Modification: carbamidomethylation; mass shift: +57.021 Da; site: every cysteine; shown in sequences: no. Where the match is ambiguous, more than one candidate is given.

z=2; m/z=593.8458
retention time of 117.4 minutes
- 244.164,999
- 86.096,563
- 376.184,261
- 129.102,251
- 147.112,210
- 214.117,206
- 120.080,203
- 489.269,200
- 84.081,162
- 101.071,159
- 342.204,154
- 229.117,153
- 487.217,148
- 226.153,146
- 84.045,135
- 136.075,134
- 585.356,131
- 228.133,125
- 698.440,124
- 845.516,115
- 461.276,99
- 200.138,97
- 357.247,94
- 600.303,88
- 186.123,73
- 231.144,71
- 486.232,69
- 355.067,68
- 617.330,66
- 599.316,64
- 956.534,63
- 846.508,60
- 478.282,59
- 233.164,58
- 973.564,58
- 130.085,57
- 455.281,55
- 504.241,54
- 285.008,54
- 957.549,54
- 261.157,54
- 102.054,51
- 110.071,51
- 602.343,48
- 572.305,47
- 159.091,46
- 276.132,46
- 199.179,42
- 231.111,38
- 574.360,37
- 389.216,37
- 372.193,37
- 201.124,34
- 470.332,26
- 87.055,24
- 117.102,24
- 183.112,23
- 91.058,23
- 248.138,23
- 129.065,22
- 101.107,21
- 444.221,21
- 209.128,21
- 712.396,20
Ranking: {"GGVQFIDLIPK": "99%"}
PTMs: none | Backbone bonds with an ion: 8 of 10 | Protein: E3 ubiquitin-protein ligase TTC3 winged helix turn helix domain-containing protein (MEDL_43465, A0A8S3T9U9) | Organism: Mytilus edulis | Observed mass: 1185.677 Da | Order taken from the database: G1-V3
Fragment assignments:
244.164 → y2
86.096 → imm L/I
376.184 → internal FID
129.102 → y1-H2O
147.112 → y1
214.117 → b3
120.080 → imm F
489.269 → internal FIDL
84.081 → imm K-NH3
101.071 → imm Q
229.117 → internal ID
226.153 → y2-H2O
84.045 → imm Q-NH3
585.356 → y5
228.133 → internal VQ
698.440 → y6
845.516 → y7
200.138 → internal VQ-CO
357.247 → y3
186.123 → a3
956.534 → y8-NH3
478.282 → y8-H2O^2
233.164 → internal FI-CO
973.564 → y8
130.085 → y1-NH3
455.281 → internal IDLI
504.241 → internal QFID
261.157 → internal FI
276.132 → internal QF
389.216 → internal QFI
201.124 → internal ID-CO
470.332 → y4
87.055 → a2
248.138 → internal QF-CO
101.107 → imm K

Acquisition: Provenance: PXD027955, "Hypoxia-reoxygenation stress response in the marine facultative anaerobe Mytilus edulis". The sample originates from Mytilus edulis. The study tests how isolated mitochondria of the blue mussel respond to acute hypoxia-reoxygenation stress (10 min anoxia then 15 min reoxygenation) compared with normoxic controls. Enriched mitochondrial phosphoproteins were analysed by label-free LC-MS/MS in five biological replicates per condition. The sample: material: digestive gland mitochondria; extract: phosphoprotein enrichment; treatment: hypoxia-reoxygenation (10 min anoxia, 15 min reoxygenation). Protease used: trypsin. Instrument: Q Exactive.